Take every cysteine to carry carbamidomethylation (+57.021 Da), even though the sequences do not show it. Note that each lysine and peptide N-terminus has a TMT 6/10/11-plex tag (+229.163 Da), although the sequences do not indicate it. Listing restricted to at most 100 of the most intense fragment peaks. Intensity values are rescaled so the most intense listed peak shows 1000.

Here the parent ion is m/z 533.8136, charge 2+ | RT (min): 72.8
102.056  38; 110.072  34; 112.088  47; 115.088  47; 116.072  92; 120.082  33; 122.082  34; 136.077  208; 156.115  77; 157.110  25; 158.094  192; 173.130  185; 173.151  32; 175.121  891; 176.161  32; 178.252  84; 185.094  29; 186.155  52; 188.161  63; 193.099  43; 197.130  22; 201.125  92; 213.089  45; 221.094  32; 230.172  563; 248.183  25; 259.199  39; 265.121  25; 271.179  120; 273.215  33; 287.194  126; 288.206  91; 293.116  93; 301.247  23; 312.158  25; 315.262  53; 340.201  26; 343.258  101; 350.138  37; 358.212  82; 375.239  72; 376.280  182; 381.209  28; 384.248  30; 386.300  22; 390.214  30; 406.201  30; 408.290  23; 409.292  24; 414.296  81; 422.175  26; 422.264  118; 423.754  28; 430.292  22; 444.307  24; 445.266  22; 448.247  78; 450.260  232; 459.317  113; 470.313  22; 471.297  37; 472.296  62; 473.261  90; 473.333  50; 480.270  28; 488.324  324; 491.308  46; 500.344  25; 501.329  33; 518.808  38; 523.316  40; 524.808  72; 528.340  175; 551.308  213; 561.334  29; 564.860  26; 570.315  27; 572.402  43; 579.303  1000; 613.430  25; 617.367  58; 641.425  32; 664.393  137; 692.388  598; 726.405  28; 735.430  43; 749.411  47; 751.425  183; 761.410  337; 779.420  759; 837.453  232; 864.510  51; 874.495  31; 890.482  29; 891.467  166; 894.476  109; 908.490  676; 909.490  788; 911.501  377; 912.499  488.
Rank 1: GYELSIR
Est. probability: 0.99
Modified residues: only the fixed ones; Calculated mass: 1065.6021 Da; Error: +9.8 ppm; Cleavages seen: 6 of 6; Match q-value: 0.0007; Source protein: FeoA family protein (Dhaf_3460, B8FQ17); Residues: 57-63; Taxon: Desulfitobacterium hafniense; Precursor neutral mass: 1065.613 Da; Residues the ladder does not order: none
Ion assignments: {"imm E": 102.056, "imm R-NH3": 112.088, "imm Y": 136.077, "y1-H2O": 157.110, "y1-NH3": 158.094, "int LS-CO": 173.130, "y1": 175.121, "int LS": 201.125, "cleaved tag": 230.172, "a1": 259.199, "int YE-CO": 265.121, "y2-NH3": 271.179, "b1": 287.194, "y2": 288.206, "int YE": 293.116, "y3-NH3": 358.212, "y3": 375.239, "int YEL": 406.201, "a2": 422.264, "b2": 450.260, "y4-H2O": 470.313, "y4-NH3": 471.297, "y4": 488.324, "p-H2O++": 524.808, "a3": 551.308, "b3": 579.303, "y5": 617.367, "a4": 664.393, "b4": 692.388, "a5": 751.425, "b5-H2O": 761.410, "b5": 779.420, "b6-H2O": 874.495}

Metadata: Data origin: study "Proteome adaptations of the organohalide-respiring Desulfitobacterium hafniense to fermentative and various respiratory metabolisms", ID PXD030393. The sample comes from Desulfitobacterium hafniense DCB-2. Recorded for this sample: strain: DCB-2; material: cells; extract: OFF-Gel peptide fraction; fraction: 07. Protease used: trypsin. Acquired on Orbitrap Fusion Lumos with HCD.